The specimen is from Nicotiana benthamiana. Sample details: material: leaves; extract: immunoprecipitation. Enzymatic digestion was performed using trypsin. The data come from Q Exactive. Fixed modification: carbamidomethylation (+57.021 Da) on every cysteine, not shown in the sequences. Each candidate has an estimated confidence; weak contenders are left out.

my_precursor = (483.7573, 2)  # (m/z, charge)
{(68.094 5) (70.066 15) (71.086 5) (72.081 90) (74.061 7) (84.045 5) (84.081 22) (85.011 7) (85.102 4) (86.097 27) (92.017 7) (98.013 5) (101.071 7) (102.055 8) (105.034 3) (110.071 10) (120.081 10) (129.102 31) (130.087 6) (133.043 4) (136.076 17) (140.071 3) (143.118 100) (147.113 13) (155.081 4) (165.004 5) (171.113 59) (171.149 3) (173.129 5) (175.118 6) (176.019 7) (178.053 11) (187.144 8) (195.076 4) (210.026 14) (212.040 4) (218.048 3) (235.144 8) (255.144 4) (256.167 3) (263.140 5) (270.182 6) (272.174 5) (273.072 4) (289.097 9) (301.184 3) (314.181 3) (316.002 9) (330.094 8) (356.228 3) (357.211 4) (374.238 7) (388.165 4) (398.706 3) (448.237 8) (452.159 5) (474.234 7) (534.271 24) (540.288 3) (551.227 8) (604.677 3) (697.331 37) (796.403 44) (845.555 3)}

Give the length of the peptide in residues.
It contains 8 residues.

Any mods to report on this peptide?
Nope.

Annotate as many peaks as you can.
147.11 → y_1
374.24 → y_3
534.27 → y_4
697.33 → y_5
796.40 → y_6
398.71 → y_6²⁺
448.24 → y_7²⁺
171.11 → b_2
270.18 → b_3
129.10 → y_1-H2O
130.09 → y_1-NH3
356.23 → y_3-H2O
357.21 → y_3-NH3
143.12 → a_2
235.14 → VY-CO internal
263.14 → VY internal
289.10 → CQ internal
388.17 → CQV internal
452.16 → YCQ internal
551.23 → VYCQ internal
72.08 → immonium V
84.05 → immonium Q-NH3
84.08 → immonium K-NH3
101.07 → immonium Q
133.04 → immonium C(cam)
136.08 → immonium Y

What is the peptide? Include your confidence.
AVVYCQVK [0.99]

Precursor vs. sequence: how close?
Since the calculated m/z is 483.7575, the error works out to -0.4 ppm.

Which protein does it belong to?
Dynamin-related protein 1E-like (LOC104221370, A0A1U7W907, Nicotiana sylvestris), residues 556 to 563; it is shared, with other genes numbering 3.

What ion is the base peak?
The ion at m/z 143.118 is a_2, corresponding to the first 2 residues (AV), charge 1+, minus CO.

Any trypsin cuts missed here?
No site was missed.